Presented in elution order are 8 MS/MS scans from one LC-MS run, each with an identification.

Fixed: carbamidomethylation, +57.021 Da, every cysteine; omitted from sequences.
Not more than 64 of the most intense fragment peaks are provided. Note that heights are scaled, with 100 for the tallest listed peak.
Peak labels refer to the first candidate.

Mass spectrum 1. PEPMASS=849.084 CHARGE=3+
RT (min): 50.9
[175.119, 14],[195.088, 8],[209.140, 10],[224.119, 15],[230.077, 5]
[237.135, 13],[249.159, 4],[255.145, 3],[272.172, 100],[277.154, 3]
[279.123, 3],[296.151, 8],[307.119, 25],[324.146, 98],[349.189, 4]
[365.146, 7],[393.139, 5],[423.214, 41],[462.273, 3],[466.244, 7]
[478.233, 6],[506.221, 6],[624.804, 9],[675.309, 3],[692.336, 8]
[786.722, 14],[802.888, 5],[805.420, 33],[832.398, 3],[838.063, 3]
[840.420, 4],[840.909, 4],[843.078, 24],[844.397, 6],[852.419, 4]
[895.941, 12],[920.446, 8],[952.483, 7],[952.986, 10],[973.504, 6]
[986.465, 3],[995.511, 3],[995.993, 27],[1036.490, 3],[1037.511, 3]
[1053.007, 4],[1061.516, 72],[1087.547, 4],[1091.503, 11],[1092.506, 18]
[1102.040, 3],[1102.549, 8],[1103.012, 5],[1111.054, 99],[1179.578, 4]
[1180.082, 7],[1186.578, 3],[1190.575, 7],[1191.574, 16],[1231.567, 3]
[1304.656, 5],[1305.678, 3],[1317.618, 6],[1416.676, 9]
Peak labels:
m/z 175.119: y1 +R
m/z 466.244: y3 +QY
m/z 692.336: y5 +PE
m/z 805.420: y6 +L
m/z 920.446: y7 +D
m/z 1191.574: y9 +RD
m/z 624.804: y10^2 +G
m/z 802.888: y13^2 +LNE
m/z 852.419: y14^2 +V
m/z 895.941: y15^2 +S
m/z 952.483: y16^2 +L
m/z 995.993: y17^2 +S
m/z 1061.516: y18^2 +M
m/z 1111.054: y19^2 +V
m/z 1179.578: y20^2 +H
m/z 786.722: y20^3
m/z 324.146: b2 +WH
m/z 423.214: b3 +V
m/z 675.309: y5-NH3
m/z 1231.567: y10-NH3
m/z 1053.007: y18-NH3^2
m/z 1102.040: y19-H2O^2
m/z 296.151: a2
m/z 843.078: p-NH3^3
m/z 209.140: internal-HV-CO
m/z 237.135: internal-HV
m/z 952.986: y16^2 isotope
m/z 1102.549: y19-H2O^2 isotope
m/z 1180.082: y20^2 isotope
Candidate: WHVMSLSVLNEGRDDLPEQYR as its M+1 isotope (0.99)
Calculated monoisotopic mass: 2543.2227 Da

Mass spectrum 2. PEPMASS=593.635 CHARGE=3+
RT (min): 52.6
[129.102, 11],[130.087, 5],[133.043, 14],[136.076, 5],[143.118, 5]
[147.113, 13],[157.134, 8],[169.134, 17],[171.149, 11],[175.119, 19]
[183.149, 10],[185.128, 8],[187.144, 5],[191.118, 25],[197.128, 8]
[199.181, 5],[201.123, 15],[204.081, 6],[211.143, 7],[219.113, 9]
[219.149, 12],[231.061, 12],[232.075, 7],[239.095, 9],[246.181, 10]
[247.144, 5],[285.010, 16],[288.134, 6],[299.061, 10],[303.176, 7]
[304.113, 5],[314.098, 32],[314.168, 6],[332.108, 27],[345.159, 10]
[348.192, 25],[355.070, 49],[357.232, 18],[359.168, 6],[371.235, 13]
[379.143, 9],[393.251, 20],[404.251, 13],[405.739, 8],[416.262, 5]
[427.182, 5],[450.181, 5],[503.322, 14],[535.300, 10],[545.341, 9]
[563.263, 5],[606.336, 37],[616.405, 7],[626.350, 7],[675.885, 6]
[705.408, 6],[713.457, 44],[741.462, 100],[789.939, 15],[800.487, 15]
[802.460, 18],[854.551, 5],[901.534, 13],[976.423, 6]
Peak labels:
m/z 175.119: y1 +R
m/z 535.300: y5
m/z 606.336: y6 +A
m/z 705.408: y7 +V
m/z 802.460: y8 +P
m/z 247.144: b2 +VF
m/z 976.423: b10
m/z 219.149: a2
m/z 133.043: imm C(cam)
Candidate: VFGAQAAGCNPVAAAFAR as its M+1 isotope (0.90)
Calculated monoisotopic mass: 1776.8730 Da

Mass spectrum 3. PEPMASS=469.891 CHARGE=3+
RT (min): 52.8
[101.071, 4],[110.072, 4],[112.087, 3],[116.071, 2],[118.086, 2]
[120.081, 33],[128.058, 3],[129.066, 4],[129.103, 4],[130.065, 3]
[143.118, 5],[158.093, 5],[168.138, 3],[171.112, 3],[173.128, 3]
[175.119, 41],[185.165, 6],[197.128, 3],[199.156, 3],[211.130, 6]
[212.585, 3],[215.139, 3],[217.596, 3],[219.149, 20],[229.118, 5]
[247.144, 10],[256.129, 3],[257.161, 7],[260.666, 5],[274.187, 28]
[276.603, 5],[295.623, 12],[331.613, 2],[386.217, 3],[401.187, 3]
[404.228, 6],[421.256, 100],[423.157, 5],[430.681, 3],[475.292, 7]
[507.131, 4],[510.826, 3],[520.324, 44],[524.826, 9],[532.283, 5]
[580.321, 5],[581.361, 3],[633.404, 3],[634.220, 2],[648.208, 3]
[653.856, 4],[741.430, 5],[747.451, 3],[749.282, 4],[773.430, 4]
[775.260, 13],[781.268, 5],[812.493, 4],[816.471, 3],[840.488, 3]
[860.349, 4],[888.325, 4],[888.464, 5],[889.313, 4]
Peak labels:
m/z 175.119: y1 +R
m/z 274.187: y2 +V
m/z 421.256: y3 +F
m/z 211.130: y3^2
m/z 520.324: y4 +V
m/z 260.666: y4^2
m/z 633.404: y5 +L
m/z 747.451: y7 +GG
m/z 129.066: b2 +GA
m/z 775.260: b9
m/z 158.093: y1-NH3
m/z 257.161: y2-NH3
m/z 404.228: y3-NH3
m/z 101.071: a2
m/z 143.118: internal-GL-CO
m/z 171.112: internal-GL
m/z 219.149: internal-VF-CO
m/z 247.144: internal-VF
m/z 112.087: imm R-NH3
m/z 120.081: imm F
Candidate: GAIPGPDGGLVFVR and an iron(III) ion in place of three protons (+52.911 Da), position not fixed by the fragments (0.90)

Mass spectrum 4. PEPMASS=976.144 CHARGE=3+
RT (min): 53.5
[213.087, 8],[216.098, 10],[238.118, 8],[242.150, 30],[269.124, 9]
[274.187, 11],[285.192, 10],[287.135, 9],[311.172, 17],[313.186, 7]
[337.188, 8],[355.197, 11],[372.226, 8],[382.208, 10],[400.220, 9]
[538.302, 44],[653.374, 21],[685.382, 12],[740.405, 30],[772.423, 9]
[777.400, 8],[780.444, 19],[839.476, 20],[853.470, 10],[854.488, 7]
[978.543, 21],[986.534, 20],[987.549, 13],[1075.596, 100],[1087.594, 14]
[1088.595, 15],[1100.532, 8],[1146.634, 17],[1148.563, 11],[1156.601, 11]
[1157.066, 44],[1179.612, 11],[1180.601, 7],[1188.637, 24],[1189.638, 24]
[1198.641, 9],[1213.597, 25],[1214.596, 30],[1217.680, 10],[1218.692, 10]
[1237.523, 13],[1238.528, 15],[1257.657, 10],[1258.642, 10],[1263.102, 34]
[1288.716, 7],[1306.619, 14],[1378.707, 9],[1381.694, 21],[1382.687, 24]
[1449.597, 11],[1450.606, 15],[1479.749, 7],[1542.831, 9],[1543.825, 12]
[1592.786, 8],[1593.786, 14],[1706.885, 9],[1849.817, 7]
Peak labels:
m/z 780.444: y6
m/z 978.543: y8 +PT
m/z 1075.596: y9 +P
m/z 538.302: y9^2
m/z 1146.634: y10 +A
m/z 1217.680: y11 +A
m/z 1593.786: y14 +N[Deamidated]TC
m/z 1706.885: y15 +L
m/z 1157.066: y21^2
m/z 1263.102: y23^2 +PD
m/z 1306.619: y24^2 +S
m/z 242.150: b3 +LAG
m/z 313.186: b4 +A
m/z 400.220: b5 +S
m/z 1849.817: b19
m/z 382.208: b5-H2O
m/z 285.192: a4
m/z 372.226: a5
m/z 216.098: internal-GAS
m/z 287.135: internal-AGAS
m/z 337.188: internal-AAPP
m/z 1218.692: y11 isotope
Candidate: LAGASPDPEDAGHLN[Deamidated]TCAAPPTPTFFLR as its M+2 isotope (0.90)
Calculated monoisotopic mass: 2923.3811 Da

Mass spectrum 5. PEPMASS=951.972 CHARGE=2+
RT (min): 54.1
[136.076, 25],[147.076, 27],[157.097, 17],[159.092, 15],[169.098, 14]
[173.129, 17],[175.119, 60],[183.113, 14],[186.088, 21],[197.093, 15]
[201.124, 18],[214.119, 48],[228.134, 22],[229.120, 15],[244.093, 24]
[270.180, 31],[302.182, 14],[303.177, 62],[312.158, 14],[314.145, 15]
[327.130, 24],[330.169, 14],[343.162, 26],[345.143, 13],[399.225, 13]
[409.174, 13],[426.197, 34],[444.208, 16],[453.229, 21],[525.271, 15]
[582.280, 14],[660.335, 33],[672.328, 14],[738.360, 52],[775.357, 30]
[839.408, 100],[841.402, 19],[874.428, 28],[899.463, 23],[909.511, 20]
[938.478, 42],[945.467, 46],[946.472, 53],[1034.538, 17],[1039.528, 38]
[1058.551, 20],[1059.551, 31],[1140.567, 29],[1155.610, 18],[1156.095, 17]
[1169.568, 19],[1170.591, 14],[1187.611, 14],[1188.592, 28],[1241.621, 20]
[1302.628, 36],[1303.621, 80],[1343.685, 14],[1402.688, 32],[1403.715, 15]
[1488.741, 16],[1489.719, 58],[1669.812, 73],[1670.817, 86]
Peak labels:
m/z 175.119: y1 +R
m/z 303.177: y3 +GA
m/z 660.335: y6 +LED
m/z 775.357: y7 +D
m/z 874.428: y8 +V
m/z 945.467: y9 +A
m/z 1058.551: y10 +L
m/z 1187.611: y11 +E
m/z 1302.628: y12 +D
m/z 1488.741: y14 +SV
m/z 157.097: b2 +VG
m/z 228.134: b3 +A
m/z 1241.621: b13
m/z 1169.568: y11-H2O
m/z 582.280: b7-NH3
m/z 186.088: internal-GAG
m/z 244.093: internal-DGA
m/z 314.145: internal-GAGQ
m/z 399.225: internal-LAVD
m/z 946.472: y9 isotope
m/z 1059.551: y10 isotope
m/z 1303.621: y12 isotope
Candidate: VGAGQSVDELAVDLEDGAR as its M+2 isotope (0.98)
Calculated monoisotopic mass: 1899.9174 Da

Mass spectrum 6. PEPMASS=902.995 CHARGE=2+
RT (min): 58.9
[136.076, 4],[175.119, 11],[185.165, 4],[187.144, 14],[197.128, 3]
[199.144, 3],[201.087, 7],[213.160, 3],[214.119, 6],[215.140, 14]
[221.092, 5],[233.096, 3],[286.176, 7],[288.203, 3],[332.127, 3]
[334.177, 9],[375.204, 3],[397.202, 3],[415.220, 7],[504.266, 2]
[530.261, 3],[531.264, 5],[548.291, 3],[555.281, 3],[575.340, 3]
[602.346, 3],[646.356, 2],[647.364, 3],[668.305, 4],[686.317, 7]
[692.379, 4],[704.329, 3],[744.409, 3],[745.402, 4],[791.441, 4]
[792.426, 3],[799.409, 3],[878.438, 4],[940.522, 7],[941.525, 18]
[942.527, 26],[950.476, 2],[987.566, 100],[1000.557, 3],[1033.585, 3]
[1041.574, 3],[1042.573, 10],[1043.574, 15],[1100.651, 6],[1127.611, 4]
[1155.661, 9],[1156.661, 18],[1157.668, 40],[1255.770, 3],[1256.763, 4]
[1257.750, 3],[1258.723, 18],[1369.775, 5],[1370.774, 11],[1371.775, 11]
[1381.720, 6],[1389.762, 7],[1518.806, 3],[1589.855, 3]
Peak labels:
m/z 175.119: y1 +R
m/z 692.379: y6
m/z 791.441: y7 +V
m/z 987.566: y9 +PV
m/z 1100.651: y10 +I
m/z 1157.668: y11 +G
m/z 1258.723: y12 +T
m/z 1389.762: y13 +M
m/z 1518.806: y14 +E
m/z 1589.855: y15 +A
m/z 215.140: b2 +TL
m/z 286.176: b3 +A
m/z 415.220: b4 +E
m/z 704.329: b7 +MTG
m/z 197.128: b2-H2O
m/z 686.317: b7-H2O
m/z 799.409: b8-H2O
m/z 187.144: a2
m/z 199.144: internal-VV
m/z 201.087: internal-AE
m/z 233.096: internal-MT
m/z 332.127: internal-AEM
Candidate: TLAEMTGIPVVTTLMAR as its M+1 isotope (0.99)
Calculated monoisotopic mass: 1802.9634 Da

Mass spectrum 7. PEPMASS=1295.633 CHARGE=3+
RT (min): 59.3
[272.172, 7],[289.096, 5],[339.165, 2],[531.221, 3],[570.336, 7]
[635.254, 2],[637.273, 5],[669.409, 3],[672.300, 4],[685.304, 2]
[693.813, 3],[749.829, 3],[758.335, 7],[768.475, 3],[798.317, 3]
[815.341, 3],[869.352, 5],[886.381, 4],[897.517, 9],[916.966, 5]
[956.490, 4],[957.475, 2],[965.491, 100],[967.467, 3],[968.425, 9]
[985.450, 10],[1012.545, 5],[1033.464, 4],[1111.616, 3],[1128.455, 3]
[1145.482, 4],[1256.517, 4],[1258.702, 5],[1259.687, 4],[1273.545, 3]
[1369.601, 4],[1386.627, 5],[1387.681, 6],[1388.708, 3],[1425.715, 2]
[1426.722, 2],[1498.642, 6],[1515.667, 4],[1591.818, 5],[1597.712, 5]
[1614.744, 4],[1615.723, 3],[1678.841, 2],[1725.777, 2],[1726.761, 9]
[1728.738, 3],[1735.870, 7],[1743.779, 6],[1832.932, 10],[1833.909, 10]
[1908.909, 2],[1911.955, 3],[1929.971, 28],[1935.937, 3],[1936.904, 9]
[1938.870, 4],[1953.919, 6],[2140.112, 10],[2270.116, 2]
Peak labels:
m/z 272.172: y2 +PR
m/z 570.336: y6
m/z 669.409: y7 +V
m/z 768.475: y8 +V
m/z 897.517: y9 +E
m/z 1012.545: y10 +D
m/z 1111.616: y11 +V
m/z 1591.818: y15
m/z 1678.841: y16 +S
m/z 1735.870: y17 +G
m/z 1832.932: y18 +P
m/z 916.966: y18^2
m/z 1929.971: y19 +P
m/z 965.491: y19^2
m/z 2140.112: y21 +PL
m/z 815.341: b8
m/z 886.381: b9 +A
m/z 985.450: b10 +V
m/z 1145.482: b11 +C
m/z 1273.545: b12 +Q
m/z 637.273: b12^2
m/z 1386.627: b13 +I
m/z 693.813: b13^2
m/z 1515.667: b14 +E
m/z 758.335: b14^2
m/z 1614.744: b15 +V
m/z 1743.779: b16 +E
m/z 1953.919: b18 +PL
m/z 1911.955: y19-H2O
m/z 956.490: y19-H2O^2
m/z 635.254: b7-NH3
m/z 798.317: b8-NH3
m/z 869.352: b9-NH3
m/z 968.425: b10-NH3
m/z 1128.455: b11-NH3
m/z 1256.517: b12-NH3
m/z 1369.601: b13-NH3
m/z 685.304: b13-NH3^2
m/z 1498.642: b14-NH3
m/z 749.829: b14-NH3^2
m/z 1597.712: b15-NH3
m/z 1725.777: b16-H2O
m/z 1726.761: b16-NH3
m/z 1936.904: b18-NH3
m/z 289.096: internal-CQ
m/z 339.165: internal-PPGS
m/z 531.221: internal-CQIE
Candidate: QSGGHGQYAVCQIEVEPLPPGSGFEFVDEVVGGAIPR as its M+2 isotope (0.99)
Calculated monoisotopic mass: 3881.8683 Da

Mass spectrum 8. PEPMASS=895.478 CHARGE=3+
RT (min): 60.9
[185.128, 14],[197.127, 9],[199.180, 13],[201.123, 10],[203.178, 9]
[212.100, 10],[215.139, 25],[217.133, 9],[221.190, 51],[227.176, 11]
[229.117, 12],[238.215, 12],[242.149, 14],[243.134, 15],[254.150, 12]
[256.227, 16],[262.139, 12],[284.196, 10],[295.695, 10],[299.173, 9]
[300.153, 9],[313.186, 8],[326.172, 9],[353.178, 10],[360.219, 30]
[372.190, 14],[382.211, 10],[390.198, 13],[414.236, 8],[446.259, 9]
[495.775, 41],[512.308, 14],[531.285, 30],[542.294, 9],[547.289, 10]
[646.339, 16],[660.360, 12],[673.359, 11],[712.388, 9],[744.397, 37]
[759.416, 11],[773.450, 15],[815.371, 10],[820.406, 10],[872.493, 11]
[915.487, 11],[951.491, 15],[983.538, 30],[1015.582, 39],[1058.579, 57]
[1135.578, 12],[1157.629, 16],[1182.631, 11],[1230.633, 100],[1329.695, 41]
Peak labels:
m/z 262.139: y2 +DK
m/z 446.259: y4 +AI
m/z 646.339: y6 +AE
m/z 759.416: y7 +I
m/z 872.493: y8 +L
m/z 1058.579: y10 +GE
m/z 1157.629: y11 +V
m/z 1135.578: y22^2
m/z 414.236: b4
m/z 542.294: b5 +Q
m/z 712.388: b7 +VA
m/z 983.538: b10 +AIS
m/z 1182.631: b12 +AQ
m/z 212.100: b2-H2O
m/z 326.172: b3-NH3
m/z 242.149: internal-VAA
m/z 300.153: internal-GEL
m/z 313.186: internal-IAQ
Candidate: QTIAQVAAISAQDTQVGELIAEAIDK as its M+1 isotope (0.90)
Calculated monoisotopic mass: 2682.4076 Da

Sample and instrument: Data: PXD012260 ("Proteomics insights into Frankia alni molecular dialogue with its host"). Derived from Frankia alni ACN14a. The sample: strain: ACN14a. The protease used was trypsin. Instrument for these spectra: Q Exactive.